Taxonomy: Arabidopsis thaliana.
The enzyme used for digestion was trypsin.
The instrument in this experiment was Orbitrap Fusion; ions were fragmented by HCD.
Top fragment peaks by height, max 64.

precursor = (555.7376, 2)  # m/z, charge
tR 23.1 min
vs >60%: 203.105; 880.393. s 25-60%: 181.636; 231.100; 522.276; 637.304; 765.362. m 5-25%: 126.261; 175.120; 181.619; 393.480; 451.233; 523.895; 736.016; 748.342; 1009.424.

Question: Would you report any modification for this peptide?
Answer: No.

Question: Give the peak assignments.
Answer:
175.120 y1
451.233 y3
522.276 y4
637.304 y5
765.362 y6
880.393 y7
1009.424 y8
231.100 b2
748.342 y6-NH3
203.105 a2

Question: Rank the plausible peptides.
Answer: TEDQDAFER
Estimated probability: 99%

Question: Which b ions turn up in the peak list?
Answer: b2.

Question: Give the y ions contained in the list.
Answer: y1, y3, y4, y5, y6, y7 and y8.

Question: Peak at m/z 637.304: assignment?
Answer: The peak at m/z 637.304 belongs to y5, i.e. the last 5 residues (DAFER), charge 1+.